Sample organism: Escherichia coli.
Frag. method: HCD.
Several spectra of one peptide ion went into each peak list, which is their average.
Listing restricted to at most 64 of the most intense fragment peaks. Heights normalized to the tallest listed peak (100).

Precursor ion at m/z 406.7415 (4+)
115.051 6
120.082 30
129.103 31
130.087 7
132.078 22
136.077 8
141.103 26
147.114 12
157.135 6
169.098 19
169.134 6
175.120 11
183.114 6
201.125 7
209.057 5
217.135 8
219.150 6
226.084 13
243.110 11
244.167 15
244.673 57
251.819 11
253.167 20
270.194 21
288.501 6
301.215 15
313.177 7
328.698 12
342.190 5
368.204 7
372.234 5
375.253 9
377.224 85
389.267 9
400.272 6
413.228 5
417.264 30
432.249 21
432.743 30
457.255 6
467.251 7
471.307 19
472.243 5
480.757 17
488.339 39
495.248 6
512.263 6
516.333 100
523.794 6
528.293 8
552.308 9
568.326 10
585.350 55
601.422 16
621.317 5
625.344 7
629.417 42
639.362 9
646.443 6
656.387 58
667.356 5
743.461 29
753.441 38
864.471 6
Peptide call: LRFVLNQPANARPK
Match probability: 99%
Lower-ranked matches: none in contention
Elemental formula: C73H122N24O18 | Theoretical neutral mass: 1622.9369 Da | Bonds covered: 12 of 13 | Protein match: PTS system trehalose-specific EIIBC component (treB, P36672) | Protein positions: 33-46 | Residues whose order the peaks leave open: L1-R2
Fragment annotation:
  147.114 y1
  244.167 y2
  400.272 y3
  471.307 y4
  585.350 y5
  656.387 y6
  328.698 y6++
  753.441 y7
  377.224 y7++
  251.819 y7+++
  270.194 b2
  417.264 b3
  516.333 b4
  629.417 b5
  743.461 b6
  372.234 b6++
  129.103 y1-H2O
  130.087 y1-NH3
  568.326 y5-NH3
  639.362 y6-NH3
  864.471 y8-NH3
  432.743 y8-NH3++
  253.167 b2-NH3
  389.267 a3
  488.339 a4
  601.422 a5
  141.103 int. PA-CO
  169.098 int. PA
  243.110 int. NQ
  342.190 int. NAR
  413.228 int. ANAR
  120.082 immonium F